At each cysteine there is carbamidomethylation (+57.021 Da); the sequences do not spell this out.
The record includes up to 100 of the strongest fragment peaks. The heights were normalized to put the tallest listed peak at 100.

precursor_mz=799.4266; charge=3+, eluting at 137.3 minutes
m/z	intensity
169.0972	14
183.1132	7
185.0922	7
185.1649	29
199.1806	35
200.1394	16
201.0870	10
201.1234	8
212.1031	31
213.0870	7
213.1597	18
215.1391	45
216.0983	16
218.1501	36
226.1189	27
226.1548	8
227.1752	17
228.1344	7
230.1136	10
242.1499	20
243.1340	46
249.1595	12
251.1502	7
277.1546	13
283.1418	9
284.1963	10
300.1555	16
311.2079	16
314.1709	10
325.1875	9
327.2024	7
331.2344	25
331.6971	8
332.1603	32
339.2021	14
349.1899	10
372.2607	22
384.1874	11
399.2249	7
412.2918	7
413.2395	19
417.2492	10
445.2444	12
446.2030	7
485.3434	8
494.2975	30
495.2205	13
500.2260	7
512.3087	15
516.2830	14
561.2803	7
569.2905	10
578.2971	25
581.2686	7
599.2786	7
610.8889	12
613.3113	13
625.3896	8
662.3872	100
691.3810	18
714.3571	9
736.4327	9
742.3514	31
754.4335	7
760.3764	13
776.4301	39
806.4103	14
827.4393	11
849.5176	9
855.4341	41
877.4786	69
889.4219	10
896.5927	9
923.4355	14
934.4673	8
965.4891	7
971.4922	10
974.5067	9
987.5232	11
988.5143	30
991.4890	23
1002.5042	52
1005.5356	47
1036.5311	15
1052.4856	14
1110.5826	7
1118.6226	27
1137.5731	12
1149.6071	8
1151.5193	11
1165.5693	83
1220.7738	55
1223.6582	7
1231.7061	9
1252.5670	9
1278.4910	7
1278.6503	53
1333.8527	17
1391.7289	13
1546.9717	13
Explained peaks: 169.0972 = internal-PA | 199.1806 = internal-LL-CO | 200.1394 = y2-H2O | 201.0870 = internal-EA | 201.1234 = y2-NH3 | 212.1031 = internal-NP | 215.1391 = a2 | 216.0983 = internal-TN | 218.1501 = y2 | 227.1752 = internal-LL | 230.1136 = internal-QT | 242.1499 = internal-LQ | 243.1340 = b2 | 249.1595 = internal-YL-CO | 251.1502 = internal-HL | 277.1546 = internal-YL | 283.1418 = internal-NPA | 314.1709 = b3 | 331.2344 = y3 | 331.6971 = y6++ | 332.1603 = internal-PAY | 384.1874 = internal-TNPA | 445.2444 = internal-PAYL | 446.2030 = internal-NPAY | 494.2975 = y4 | 500.2260 = internal-AYQH | 516.2830 = internal-PAYLA | 561.2803 = internal-HLFY | 662.3872 = y6 | 714.3571 = a6 | 742.3514 = b6 | 776.4301 = y7 | 827.4393 = a7 | 855.4341 = b7 | 877.4786 = y8 | 974.5067 = a8 | 987.5232 = y9-H2O | 988.5143 = y9-NH3 | 1002.5042 = b8 | 1005.5356 = y9 | 1118.6226 = y10 | 1137.5731 = a9 | 1165.5693 = b9 | 1231.7061 = y11 | 1278.6503 = b10 | 1391.7289 = b11
Assignment: LEAYQHLFYLLQTNPAYLAK (prob. 0.99)
Mods: none
Elemental formula: C115H170N26O30
Precursor mass error: +0.1 ppm
Share of listed intensity explained: 63%
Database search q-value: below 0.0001
Source protein: IQ motif containing GTPase activating protein 2 (iqgap2, A0A8C4IQQ0)
Protein positions: 976-995
Observed mass: 2395.258 Da
Order not shown by the fragments: L1-E2, Y4-H6, P15-A16, A19-K20
Probable co-eluting peptide: IVAEVLEQNNLPGAICSMTCGGADIGTAMAK (4+), giving 213.1597 = b2 | 284.1963 = b3 | 349.1899 = y3 | 413.2395 = b4 | 512.3087 = b5 | 578.2971 = y6 | 625.3896 = b6 | 691.3810 = y7 | 754.4335 = b7 | 806.4103 = y8 | 934.4673 = y10 | 991.4890 = y11 | 1110.5826 = b10 | 1151.5193 = y12 | 1223.6582 = b11 | 1252.5670 = y13

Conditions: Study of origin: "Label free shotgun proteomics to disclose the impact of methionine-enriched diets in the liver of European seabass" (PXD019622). Organism: Dicentrarchus labrax. The sample: material: liver; time: 85 days of feeding. Proteins were cut into peptides with trypsin. Acquisition was done on Q Exactive.